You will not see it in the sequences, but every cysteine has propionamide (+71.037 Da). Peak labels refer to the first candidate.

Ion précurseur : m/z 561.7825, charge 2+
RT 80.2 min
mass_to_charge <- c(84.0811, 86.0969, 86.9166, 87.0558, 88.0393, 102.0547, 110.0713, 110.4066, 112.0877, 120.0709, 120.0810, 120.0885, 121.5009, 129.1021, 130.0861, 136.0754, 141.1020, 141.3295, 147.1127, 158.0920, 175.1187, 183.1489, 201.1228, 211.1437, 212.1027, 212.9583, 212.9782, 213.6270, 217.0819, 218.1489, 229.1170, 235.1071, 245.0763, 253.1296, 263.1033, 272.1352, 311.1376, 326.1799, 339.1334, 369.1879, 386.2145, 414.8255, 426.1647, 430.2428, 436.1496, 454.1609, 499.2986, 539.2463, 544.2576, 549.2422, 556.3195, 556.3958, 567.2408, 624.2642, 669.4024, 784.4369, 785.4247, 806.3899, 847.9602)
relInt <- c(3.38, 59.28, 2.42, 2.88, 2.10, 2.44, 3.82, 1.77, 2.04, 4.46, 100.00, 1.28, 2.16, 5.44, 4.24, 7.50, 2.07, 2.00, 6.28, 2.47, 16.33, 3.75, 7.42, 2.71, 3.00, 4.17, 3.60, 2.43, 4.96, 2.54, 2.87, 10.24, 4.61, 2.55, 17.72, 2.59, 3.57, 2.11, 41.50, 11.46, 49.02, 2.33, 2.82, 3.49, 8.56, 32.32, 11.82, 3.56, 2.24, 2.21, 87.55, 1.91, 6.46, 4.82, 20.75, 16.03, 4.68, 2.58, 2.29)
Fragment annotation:
175.1187  y(1) +R
386.2145  y(3) +PN
499.2986  y(4) +L
556.3195  y(5) +G
669.4024  y(6) +L
784.4369  y(7) +D
339.1334  b(2) +(fo)-YF
454.1609  b(3) +D
567.2408  b(4) +L
624.2642  b(5) +G
158.0920  y(1)-NH3
272.1352  y(2)-NH3
369.1879  y(3)-NH3
436.1496  b(3)-H2O
311.1376  a(2)
426.1647  a(3)
539.2463  a(4)
183.1489  internal LP-CO
201.1228  internal DL-CO
211.1437  internal LP
212.1027  internal PN
229.1170  internal DL
235.1071  internal FD-CO
263.1033  internal FD
86.0969  immonium L/I
87.0558  immonium N
88.0393  immonium D
112.0877  immonium R-NH3
120.0810  immonium F
136.0754  immonium Y
Best match: (fo)-YFDLGLPNR 90%
Calculated monoisotopic mass: 1121.5506 Da
Intensity explained: 86%
Protein match: Isocitrate dehydrogenase [NADP], mitochondrial (IDH2, Q04467)
Residues the ladder does not order: Y1-F2, P7-N8

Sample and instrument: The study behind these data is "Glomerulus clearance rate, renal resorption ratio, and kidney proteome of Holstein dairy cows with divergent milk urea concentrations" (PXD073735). The sample was obtained from Bos taurus. Sample details: strain: German Holstein; material: kidney cortex and medulla; medium: total mixed ration, 15% crude protein. The proteins were cleaved with trypsin. The instrument in this experiment was Q Exactive HF.